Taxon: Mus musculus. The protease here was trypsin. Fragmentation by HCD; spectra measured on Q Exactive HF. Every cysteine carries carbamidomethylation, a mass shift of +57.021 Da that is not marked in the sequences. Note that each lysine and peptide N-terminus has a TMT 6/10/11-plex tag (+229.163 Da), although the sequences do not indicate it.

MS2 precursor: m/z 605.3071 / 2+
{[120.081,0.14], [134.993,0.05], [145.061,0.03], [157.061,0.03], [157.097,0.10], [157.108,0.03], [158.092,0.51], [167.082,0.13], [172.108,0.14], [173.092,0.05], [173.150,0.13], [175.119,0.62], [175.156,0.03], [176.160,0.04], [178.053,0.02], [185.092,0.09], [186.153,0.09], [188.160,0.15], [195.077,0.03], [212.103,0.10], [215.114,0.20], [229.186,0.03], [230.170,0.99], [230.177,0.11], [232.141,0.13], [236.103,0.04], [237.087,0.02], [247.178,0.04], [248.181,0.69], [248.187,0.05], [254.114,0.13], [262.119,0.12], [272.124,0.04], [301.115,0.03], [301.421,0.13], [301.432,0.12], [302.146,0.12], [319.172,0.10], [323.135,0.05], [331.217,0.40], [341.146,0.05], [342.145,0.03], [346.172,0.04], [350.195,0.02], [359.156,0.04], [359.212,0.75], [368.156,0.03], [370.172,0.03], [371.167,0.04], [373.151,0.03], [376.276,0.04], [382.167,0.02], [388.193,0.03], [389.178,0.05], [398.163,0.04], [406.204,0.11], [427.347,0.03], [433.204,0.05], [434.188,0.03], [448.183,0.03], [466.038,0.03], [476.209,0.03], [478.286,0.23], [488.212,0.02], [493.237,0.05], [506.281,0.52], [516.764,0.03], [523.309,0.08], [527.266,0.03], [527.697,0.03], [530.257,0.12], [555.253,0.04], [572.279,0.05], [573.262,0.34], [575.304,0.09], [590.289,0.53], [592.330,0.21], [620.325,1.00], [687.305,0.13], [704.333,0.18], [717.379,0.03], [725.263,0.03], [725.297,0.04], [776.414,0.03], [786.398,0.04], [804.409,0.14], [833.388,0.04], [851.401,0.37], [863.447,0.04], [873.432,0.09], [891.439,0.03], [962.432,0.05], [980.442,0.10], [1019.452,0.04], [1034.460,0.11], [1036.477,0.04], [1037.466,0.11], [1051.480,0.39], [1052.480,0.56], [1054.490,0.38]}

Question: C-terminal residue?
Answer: Arginine (R)

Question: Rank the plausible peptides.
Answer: EFNPSSSGR, almost certain

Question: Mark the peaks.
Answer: 175.119 = y1, 232.141 = y2, 319.172 = y3, 406.204 = y4, 493.237 = y5, 590.289 = y6, 704.333 = y7, 851.401 = y8, 359.212 = b1, 506.281 = b2, 620.325 = b3, 717.379 = b4, 804.409 = b5, 891.439 = b6, 157.108 = y1-H2O, 158.092 = y1-NH3, 215.114 = y2-NH3, 302.146 = y3-NH3, 388.193 = y4-H2O, 389.178 = y4-NH3, 476.209 = y5-NH3, 572.279 = y6-H2O, 573.262 = y6-NH3, 687.305 = y7-NH3, 833.388 = y8-H2O, 786.398 = b5-H2O, 873.432 = b6-H2O, 331.217 = a1, 478.286 = a2, 592.330 = a3, 776.414 = a5, 863.447 = a6, 145.061 = internal SG, 157.097 = internal PS-CO, 167.082 = internal PS-H2O, 185.092 = internal PS, 212.103 = internal NP, 254.114 = internal PSS-H2O, 262.119 = internal FN, 272.124 = internal PSS, 359.156 = internal PSSS, 120.081 = immonium F, 230.170 = cleaved tag

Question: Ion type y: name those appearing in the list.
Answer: y1, y2, y3, y4, y5, y6, y7 and y8.

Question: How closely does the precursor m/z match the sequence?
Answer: A theoretical m/z of 605.3067 puts the error at +0.7 ppm.

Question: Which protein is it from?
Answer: Syntabulin (Sybu, Q8BHS8), residues 60 to 68.

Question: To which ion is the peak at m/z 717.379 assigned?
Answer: Identity of m/z 717.379: b4 - the first 4 residues (EFNP), charge 1+.